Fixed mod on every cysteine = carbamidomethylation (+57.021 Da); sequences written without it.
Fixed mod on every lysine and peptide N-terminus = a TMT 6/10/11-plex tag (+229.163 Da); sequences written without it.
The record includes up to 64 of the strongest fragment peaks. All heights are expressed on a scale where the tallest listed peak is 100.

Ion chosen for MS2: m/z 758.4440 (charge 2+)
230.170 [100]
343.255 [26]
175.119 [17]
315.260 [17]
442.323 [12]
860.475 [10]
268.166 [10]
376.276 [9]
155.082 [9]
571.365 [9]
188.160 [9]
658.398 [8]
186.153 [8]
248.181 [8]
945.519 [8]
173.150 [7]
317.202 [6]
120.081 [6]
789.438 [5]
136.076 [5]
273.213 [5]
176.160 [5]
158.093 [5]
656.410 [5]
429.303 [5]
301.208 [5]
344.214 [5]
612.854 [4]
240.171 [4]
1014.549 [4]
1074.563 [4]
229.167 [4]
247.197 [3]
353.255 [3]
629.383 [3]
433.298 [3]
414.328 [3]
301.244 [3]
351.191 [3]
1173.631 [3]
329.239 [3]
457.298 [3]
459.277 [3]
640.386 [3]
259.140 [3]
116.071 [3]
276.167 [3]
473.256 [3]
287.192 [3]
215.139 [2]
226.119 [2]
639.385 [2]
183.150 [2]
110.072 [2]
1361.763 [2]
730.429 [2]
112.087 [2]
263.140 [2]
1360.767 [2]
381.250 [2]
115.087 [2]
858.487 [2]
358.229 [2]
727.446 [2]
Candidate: LVESMAPGIITR
Confidence in the match: 99%
Mods: only the fixed ones
Molecular formula: C64[13C]4H119N16[15N]O19S
Calculated monoisotopic mass: 1514.8693 Da
Precursor mass error: +2.7 ppm
Matched intensity: 62%
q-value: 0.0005
Protein: ATP synthase subunit alpha, chloroplastic (atpA, Q4G397)
Taxon: Emiliania huxleyi
Observed mass: 1514.873 Da
Order not fixed by the main ion series: P7-G8
Matched peaks: 112.087 = R-NH3 immonium, 158.093 = y1-NH3, 175.119 = y1, 226.119 = int(APG), 230.170 = tag ion, 259.140 = y2-NH3, 268.166 = int(PGI), 276.167 = y2, 315.260 = a1, 343.255 = b1, 381.250 = int(PGII), 414.328 = a2, 442.323 = b2, 571.365 = b3, 639.385 = y6-NH3, 640.386 = b4-H2O, 656.410 = y6, 658.398 = b4, 727.446 = y7, 789.438 = b5, 858.487 = y8, 860.475 = b6, 945.519 = y9, 1014.549 = b8, 1074.563 = y10, 1173.631 = y11

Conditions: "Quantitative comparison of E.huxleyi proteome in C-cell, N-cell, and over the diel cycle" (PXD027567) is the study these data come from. Origin (species): Emiliania huxleyi. Cleaved with trypsin. Fragmentation: HCD; instrument: Q Exactive HF.